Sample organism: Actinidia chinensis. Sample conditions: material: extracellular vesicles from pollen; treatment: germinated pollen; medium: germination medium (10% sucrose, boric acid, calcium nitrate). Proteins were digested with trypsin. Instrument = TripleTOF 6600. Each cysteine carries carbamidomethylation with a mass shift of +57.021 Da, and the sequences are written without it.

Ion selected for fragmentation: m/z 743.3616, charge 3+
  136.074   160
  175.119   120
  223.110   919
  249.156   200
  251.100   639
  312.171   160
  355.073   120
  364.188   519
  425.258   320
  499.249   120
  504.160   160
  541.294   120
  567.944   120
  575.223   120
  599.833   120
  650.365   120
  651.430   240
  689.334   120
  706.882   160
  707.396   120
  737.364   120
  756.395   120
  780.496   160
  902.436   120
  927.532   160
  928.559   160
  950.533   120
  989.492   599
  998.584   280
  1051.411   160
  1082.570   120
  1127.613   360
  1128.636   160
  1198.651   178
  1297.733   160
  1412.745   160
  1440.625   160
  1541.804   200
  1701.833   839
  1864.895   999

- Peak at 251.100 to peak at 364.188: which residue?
  A difference of 113.088 is observed; it matches leucine or isoleucine (L/I), residue mass 113.084.

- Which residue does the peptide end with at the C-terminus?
  Arginine, i.e. R.

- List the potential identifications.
  SYLYCEDVAEAFELILHR
Probability: 99%

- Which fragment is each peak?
  136.074 (Imm-Y); 175.119 (y1); 223.110 (a2); 251.100 (b2); 364.188 (b3); 425.258 (y3); 599.833 (y10^2); 651.430 (y5); 706.882 (y12^2); 737.364 (precursor-H2O^3); 927.532 (y7); 989.492 (y16^2); 998.584 (y8); 1127.613 (y9); 1198.651 (y10); 1297.733 (y11); 1412.745 (y12); 1541.804 (y13); 1701.833 (y14); 1864.895 (y15)

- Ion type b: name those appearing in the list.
  b2 and b3.